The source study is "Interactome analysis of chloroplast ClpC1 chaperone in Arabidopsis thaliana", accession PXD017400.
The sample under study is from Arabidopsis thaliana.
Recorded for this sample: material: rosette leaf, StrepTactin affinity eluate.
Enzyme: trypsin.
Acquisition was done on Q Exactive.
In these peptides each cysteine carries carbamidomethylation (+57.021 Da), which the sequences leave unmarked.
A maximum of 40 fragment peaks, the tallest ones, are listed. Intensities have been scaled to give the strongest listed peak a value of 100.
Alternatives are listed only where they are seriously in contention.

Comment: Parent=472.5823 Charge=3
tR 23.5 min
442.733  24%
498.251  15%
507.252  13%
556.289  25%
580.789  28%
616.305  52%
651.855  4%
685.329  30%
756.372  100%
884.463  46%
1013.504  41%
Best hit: ALAFEKAEYAFR
Confidence: 99%
Monoisotopic mass: 1414.7245 Da
Mass error: +0.4 ppm
Backbone bonds with an ion: 7 of 11
Precursor neutral mass: 1414.725 Da
Ion assignments: 556.289 = y4; 685.329 = y5; 756.372 = y6; 884.463 = y7; 442.733 = y7^2; 1013.504 = y8; 507.252 = y8^2; 580.789 = y9^2; 616.305 = y10^2; 498.251 = y8-18^2